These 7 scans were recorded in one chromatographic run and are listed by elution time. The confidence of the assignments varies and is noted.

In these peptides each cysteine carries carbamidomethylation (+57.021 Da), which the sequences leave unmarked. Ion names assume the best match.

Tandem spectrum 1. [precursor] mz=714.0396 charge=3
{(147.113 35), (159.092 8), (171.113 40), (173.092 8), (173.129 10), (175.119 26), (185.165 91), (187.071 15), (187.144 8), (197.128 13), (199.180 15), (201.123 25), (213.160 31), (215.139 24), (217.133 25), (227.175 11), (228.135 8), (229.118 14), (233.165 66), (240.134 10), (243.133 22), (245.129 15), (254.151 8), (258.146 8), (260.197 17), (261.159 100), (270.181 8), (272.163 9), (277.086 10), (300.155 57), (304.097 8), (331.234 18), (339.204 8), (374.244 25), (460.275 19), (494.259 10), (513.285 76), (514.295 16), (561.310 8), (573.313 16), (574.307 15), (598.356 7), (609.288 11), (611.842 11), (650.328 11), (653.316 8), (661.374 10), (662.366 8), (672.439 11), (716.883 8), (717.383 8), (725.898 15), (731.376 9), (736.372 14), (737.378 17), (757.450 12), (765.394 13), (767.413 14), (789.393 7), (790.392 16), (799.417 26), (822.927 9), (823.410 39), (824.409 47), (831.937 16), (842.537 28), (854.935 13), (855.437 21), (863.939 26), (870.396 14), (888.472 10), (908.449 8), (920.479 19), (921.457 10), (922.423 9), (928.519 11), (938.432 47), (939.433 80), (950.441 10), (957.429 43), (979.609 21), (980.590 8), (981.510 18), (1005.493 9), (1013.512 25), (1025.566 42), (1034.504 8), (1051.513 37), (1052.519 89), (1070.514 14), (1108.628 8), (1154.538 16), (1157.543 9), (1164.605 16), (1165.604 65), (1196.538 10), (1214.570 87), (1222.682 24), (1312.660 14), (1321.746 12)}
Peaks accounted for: 147.113 y1 +K; 260.197 y2 +L; 331.234 y3 +A; 460.275 y4 +E; 842.537 y8; 1108.628 y10 +EH; 1222.682 y11 +N; 611.842 y11++; 1321.746 y12 +V; 661.374 y12++; 725.898 y13++ +E; 799.417 y14++ +M(ox); 863.939 y15++ +E; 920.479 y16++ +L; 1013.512 y18++ +GE; 171.113 b2 +IG; 300.155 b3 +E; 717.383 y13-NH3++; 767.413 y14-CH4SO++; 831.937 y15-CH4SO++; 854.935 y15-H2O++; 981.510 y18-CH4SO++; 272.163 a3; 270.181 int GIV; 855.437 y15-H2O++ iso1
Shortlist:
1) IGELEM(ox)EVNEHGIVIEALK via the M+1 peak 0.99

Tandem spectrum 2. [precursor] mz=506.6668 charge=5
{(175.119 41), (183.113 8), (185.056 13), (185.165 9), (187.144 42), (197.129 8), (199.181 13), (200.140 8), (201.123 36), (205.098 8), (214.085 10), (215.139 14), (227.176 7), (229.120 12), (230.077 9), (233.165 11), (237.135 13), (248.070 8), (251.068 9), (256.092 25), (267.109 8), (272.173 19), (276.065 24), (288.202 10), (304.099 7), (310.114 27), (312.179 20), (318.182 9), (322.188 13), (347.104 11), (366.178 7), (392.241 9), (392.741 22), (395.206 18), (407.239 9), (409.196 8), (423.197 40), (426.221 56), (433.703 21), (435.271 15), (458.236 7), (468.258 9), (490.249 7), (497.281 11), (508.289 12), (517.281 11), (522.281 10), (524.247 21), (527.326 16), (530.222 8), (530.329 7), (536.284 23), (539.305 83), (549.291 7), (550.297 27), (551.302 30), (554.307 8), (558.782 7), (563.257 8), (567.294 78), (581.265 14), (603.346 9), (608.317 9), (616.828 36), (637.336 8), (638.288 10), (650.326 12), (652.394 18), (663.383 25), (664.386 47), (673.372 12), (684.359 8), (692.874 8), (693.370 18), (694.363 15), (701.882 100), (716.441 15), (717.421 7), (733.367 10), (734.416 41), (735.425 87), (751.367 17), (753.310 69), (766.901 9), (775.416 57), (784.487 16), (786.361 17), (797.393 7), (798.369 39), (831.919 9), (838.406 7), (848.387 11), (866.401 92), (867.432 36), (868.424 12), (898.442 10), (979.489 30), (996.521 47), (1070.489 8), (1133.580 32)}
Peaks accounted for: 175.119 y1 +R; 312.179 y2 +H; 426.221 y3 +N; 539.305 y4 +L; 652.394 y5 +L; 996.521 y8 +ENT; 1133.580 y9 +H; 567.294 y9++; 616.828 y10++ +V; 673.372 y11++ +I; 701.882 y12++ +G; 468.258 y12+++; 775.416 y13++ +F; 517.281 y13+++; 423.197 b4; 536.284 b5 +I; 637.336 b6 +T; 751.367 b8 +GG; 866.401 b9 +D; 433.703 b9++; 979.489 b10 +L; 490.249 b10++; 766.901 b15++; 409.196 y3-NH3; 205.098 y3-NH3++; 522.281 y4-NH3; 318.182 y5-NH3++; 735.425 y6-H2O; 558.782 y9-NH3++; 608.317 y10-NH3++; 692.874 y12-H2O++; 693.370 y12-NH3++; 733.367 b8-H2O; 848.387 b9-H2O; 395.206 a4; 508.289 a5; 838.406 a9; 187.144 int IT-CO; 197.129 int IT-H2O; 199.181 int LL-CO; 201.123 int DL-CO; 215.139 int IT; 227.176 int LL; 229.120 int DL; 230.077 int GGD; 237.135 int VH; 267.109 int HE; 310.114 int GDH; 366.178 int DHI; 407.239 int GIVH
Shortlist:
1) IGDHITGGDLFGIVHENTLLNHR via the M+1 peak 0.99

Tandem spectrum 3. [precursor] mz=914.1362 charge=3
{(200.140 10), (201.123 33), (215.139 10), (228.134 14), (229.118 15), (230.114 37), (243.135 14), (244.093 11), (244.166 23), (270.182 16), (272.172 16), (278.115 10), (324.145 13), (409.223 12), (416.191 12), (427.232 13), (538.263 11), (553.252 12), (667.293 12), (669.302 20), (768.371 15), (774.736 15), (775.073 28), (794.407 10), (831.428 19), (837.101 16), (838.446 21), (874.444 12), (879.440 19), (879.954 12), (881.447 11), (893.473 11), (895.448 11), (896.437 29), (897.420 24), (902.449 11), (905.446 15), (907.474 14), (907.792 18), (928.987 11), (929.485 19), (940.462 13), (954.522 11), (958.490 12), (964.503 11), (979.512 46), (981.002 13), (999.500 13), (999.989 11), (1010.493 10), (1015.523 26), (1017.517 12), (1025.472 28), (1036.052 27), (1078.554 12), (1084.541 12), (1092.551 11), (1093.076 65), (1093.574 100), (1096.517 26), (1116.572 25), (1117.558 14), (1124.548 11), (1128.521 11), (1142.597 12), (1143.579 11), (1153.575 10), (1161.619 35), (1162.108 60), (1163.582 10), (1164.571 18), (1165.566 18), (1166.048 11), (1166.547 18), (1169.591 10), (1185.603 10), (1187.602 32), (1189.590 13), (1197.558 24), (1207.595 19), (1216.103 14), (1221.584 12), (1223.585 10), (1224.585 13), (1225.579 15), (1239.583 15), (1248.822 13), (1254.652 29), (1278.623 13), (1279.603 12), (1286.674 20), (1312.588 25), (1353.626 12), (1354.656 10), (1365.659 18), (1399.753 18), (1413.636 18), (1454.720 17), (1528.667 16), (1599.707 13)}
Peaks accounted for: 838.446 y7; 1454.720 y12; 879.440 y14++ +FR; 928.987 y15++ +V; 979.512 y16++ +T; 1036.052 y17++ +I; 1093.076 y18++ +N; 1161.619 y19++ +H; 774.736 y19+++; 1254.652 y20++ +W; 230.114 b2 +TQ; 416.191 b3 +W; 553.252 b4 +H; 667.293 b5 +N; 1084.541 y18-NH3++; 1223.585 b20-H2O++; 907.474 prec-NH3+++; 775.073 y19+++ iso1; 929.485 y15++ iso1; 1093.574 y18++ iso1
Shortlist:
1) TQWHNITVFRPYLQDTVNSYVR via the M+3 peak 0.90

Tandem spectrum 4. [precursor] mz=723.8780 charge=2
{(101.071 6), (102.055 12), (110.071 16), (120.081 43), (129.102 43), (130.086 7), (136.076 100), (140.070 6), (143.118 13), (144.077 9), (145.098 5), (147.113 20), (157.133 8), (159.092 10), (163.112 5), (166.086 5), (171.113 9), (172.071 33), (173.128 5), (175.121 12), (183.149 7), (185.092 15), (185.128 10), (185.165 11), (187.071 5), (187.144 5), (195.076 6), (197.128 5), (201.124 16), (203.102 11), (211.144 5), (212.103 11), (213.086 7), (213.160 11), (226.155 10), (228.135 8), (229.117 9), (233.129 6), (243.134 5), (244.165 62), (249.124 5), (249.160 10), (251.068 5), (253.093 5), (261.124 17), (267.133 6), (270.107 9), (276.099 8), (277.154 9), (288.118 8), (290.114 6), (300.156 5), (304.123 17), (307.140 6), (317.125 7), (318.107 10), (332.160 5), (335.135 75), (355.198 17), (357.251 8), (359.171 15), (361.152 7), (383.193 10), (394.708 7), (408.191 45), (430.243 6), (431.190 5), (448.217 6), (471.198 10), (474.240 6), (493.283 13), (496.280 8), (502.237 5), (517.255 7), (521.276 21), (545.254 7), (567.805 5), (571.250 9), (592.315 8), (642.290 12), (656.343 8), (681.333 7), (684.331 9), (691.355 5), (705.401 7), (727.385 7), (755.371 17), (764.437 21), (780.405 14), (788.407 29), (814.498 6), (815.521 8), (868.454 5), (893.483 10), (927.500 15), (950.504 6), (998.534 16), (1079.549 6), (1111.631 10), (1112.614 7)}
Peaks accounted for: 147.113 y1 +K; 244.165 y2 +P; 357.251 y3 +I; 764.437 y6 +PYF; 927.500 y7 +Y; 998.534 y8 +A; 1111.631 y9 +L; 172.071 b2 +NG; 335.135 b3 +Y; 448.217 b4 +L; 129.102 y1-H2O; 130.086 y1-NH3; 226.155 y2-H2O; 317.125 b3-H2O; 318.107 b3-NH3; 431.190 b4-NH3; 144.077 a2; 307.140 a3; 332.160 int AYP; 408.191 int PYF; 521.276 int PYFI; 120.081 imm F; 136.076 imm Y
Shortlist:
1) NGYLAYPYFIPK via the M+1 peak 0.99

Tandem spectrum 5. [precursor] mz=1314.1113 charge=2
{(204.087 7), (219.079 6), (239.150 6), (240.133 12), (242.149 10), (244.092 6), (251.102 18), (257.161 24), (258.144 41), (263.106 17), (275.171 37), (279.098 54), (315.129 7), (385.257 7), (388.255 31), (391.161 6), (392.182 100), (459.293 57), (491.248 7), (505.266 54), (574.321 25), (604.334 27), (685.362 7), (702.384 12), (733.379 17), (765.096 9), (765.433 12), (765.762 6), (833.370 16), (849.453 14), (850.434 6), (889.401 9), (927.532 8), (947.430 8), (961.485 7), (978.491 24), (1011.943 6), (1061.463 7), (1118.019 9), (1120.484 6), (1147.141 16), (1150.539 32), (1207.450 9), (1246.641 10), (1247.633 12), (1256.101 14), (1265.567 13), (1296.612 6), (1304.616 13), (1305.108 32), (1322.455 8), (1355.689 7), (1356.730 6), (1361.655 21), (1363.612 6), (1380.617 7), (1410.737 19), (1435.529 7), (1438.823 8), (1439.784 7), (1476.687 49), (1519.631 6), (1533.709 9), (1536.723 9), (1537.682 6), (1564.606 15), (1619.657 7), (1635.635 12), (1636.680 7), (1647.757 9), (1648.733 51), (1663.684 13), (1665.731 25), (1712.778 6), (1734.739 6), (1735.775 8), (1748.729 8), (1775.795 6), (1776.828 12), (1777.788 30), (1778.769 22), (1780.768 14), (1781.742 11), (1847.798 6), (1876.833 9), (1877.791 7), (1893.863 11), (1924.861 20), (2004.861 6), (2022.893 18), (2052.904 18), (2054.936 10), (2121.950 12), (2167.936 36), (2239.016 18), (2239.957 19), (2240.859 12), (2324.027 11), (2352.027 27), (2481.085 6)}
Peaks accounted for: 275.171 y2 +QK; 388.255 y3 +L; 459.293 y4 +A; 574.321 y5 +D; 702.384 y6 +Q; 849.453 y7 +F; 978.491 y8 +E; 1150.539 y10 +GD; 1265.567 y11 +D; 1665.731 y14 +ERD; 833.370 y14++; 1780.768 y15 +D; 1893.863 y16 +L; 947.430 y16++; 2022.893 y17 +E; 1011.943 y17++; 2121.950 y18 +V; 1118.019 y19++ +L; 1256.101 y21++ +YL; 279.098 b2 +DY; 392.182 b3 +L; 505.266 b4 +L; 604.334 b5 +V; 733.379 b6 +E; 961.485 b8 +LD; 1246.641 b10 +ER; 1361.655 b11 +D; 1476.687 b12 +D; 1533.709 b13 +G; 1648.733 b14 +D; 1777.788 b15 +E; 889.401 b15++; 1924.861 b16 +F; 2052.904 b17 +Q; 2167.936 b18 +D; 2352.027 b20 +AL; 257.161 y2-H2O; 258.144 y2-NH3; 685.362 y6-NH3; 1876.833 y16-NH3; 2004.861 y17-H2O; 251.102 a2; 1304.616 prec-H2O++; 1305.108 prec-NH3++; 242.149 int LQ; 244.092 int QD; 315.129 int QDA; 391.161 int FQD; 1247.633 b10 iso1
Shortlist:
1) DYLLVELDERDDGDEFQDALQK via the M+1 peak 0.99

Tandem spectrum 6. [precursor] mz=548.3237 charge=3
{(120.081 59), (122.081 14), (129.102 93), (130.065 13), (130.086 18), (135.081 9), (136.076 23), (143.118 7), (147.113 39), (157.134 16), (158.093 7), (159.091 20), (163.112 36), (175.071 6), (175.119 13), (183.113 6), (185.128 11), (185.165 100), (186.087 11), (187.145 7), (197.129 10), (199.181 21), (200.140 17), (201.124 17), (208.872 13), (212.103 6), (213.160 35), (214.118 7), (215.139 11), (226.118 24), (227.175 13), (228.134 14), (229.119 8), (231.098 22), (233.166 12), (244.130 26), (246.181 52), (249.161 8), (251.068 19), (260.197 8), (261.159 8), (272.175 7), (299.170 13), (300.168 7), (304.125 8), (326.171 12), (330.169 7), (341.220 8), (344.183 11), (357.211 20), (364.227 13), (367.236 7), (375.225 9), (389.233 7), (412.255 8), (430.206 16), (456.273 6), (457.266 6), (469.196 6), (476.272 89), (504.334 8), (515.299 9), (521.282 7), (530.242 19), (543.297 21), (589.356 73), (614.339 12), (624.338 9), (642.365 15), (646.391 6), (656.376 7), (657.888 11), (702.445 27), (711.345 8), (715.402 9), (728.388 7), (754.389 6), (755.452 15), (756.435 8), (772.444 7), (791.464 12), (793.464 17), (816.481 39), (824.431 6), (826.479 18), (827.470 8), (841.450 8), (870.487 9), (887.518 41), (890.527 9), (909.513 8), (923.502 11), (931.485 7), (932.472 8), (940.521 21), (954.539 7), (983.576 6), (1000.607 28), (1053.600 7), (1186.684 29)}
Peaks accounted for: 147.113 y1 +K; 246.181 y2 +V; 375.225 y3 +E; 476.272 y4 +T; 589.356 y5 +I; 702.445 y6 +L; 816.481 y7 +N; 887.518 y8 +A; 1000.607 y9 +L; 1186.684 y10 +W; 657.888 y11++ +K; 715.402 y12++ +D; 213.160 b2 +VL; 456.273 b4 +DK; 642.365 b5 +W; 755.452 b6 +L; 826.479 b7 +A; 940.521 b8 +N; 1053.600 b9 +L; 129.102 y1-H2O; 130.086 y1-NH3; 357.211 y3-H2O; 870.487 y8-NH3; 983.576 y9-NH3; 923.502 b8-NH3; 185.165 a2; 157.134 int LA-CO; 158.093 int AN-CO; 185.128 int LA; 186.087 int AN; 187.145 int IT-CO; 197.129 int IT-H2O; 199.181 int LI-CO; 200.140 int NL-CO; 201.124 int LD-CO; 215.139 int IT; 227.175 int LI; 228.134 int NL; 229.119 int LD; 231.098 int TE; 244.130 int DK; 299.170 int LAN; 326.171 int ITE-H2O; 341.220 int NLI; 344.183 int ITE; 412.255 int LANL; 430.206 int DKW; 457.266 int LITE; 159.091 imm W
Shortlist:
1) VLDKWLANLITEVK via the M+1 peak 0.60
2) VIDKWLANLITEVK via the M+1 peak 0.35

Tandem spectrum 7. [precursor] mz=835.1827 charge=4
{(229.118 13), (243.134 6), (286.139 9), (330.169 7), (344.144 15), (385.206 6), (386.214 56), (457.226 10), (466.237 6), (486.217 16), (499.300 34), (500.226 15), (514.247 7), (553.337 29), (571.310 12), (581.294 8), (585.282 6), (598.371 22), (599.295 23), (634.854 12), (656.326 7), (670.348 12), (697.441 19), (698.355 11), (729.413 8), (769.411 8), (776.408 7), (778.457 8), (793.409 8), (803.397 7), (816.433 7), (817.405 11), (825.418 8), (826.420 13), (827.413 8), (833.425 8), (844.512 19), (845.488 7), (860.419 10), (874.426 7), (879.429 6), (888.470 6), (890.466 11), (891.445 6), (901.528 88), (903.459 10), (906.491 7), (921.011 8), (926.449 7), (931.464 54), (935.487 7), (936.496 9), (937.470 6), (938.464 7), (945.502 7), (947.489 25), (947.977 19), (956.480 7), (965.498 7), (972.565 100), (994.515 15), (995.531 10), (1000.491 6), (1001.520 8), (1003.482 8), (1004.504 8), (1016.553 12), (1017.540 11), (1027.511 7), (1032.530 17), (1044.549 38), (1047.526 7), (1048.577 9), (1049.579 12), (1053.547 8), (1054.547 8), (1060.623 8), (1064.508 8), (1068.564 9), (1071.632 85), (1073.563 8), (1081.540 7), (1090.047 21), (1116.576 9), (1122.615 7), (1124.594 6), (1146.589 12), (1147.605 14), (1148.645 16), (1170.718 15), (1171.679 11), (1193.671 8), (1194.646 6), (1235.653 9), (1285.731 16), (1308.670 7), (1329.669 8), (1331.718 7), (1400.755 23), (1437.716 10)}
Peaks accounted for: 778.457 y7; 994.515 y9 +SE; 1122.615 y10 +K; 1193.671 y11 +A; 1308.670 y12 +D; 1437.716 y13 +E; 833.425 y15++ +DI; 947.489 y17++ +DL; 1032.530 y19++ +GI; 1090.047 y20++ +D; 1146.589 y21++ +L; 860.419 b8; 931.464 b9 +A; 466.237 b9++; 1044.549 b10 +I; 1329.669 b13 +LDG; 890.466 y8-NH3; 938.464 y17-H2O++; 1081.540 y20-NH3++; 698.355 b6-H2O; 457.226 b9-H2O++; 1027.511 b10-NH3; 656.326 b13-H2O++; 827.413 b16-NH3++; 1016.553 a10; 286.139 int LDG; 344.144 int DLD
Shortlist:
1) SDIRPFGSAILDGIDLDIEDAKSEGYAQLVK via the M+2 peak 0.90

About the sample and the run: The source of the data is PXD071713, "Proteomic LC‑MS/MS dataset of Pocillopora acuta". Origin (species): Pocillopora acuta. Enzyme used for proteolysis: trypsin. Recorded with HCD fragmentation (instrument: Q Exactive HF).